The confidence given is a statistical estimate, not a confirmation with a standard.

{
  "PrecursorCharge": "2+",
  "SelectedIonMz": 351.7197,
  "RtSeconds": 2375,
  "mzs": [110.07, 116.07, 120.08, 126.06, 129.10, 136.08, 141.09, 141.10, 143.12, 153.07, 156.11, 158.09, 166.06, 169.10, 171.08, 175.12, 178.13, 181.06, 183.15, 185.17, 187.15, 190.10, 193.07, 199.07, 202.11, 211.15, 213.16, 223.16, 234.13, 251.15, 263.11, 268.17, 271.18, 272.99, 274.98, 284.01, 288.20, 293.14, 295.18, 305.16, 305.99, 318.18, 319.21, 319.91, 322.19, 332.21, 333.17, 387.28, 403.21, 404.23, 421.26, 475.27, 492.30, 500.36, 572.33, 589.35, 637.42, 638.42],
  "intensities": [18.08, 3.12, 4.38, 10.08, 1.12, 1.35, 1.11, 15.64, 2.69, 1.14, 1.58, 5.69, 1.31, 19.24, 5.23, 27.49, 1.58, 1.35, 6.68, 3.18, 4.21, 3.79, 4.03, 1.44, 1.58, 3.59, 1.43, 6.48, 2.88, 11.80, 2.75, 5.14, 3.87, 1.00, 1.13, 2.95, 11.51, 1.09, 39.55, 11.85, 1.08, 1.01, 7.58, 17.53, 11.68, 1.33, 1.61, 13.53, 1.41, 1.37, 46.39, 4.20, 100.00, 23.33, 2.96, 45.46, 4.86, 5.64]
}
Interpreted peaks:
120.08 → imm F
141.10 → internal PA-CO
158.09 → y1-NH3
169.10 → internal PA
175.12 → y1
183.15 → a2
211.15 → b2
268.17 → internal PAV
295.18 → y5^2
305.16 → y2-NH3
318.18 → internal AVF
322.19 → y2
404.23 → y3-NH3
421.26 → y3
475.27 → y4-NH3
492.30 → y4
572.33 → y5-NH3
589.35 → y5
Top candidate: LPAVFR (confidence 80%); IPAVFR (confidence 15%)
Neutral mass: 701.425 Da

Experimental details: The sample was prepared from Homo sapiens. The proteins underwent trypsin digestion. Fragmentation was carried out by HCD.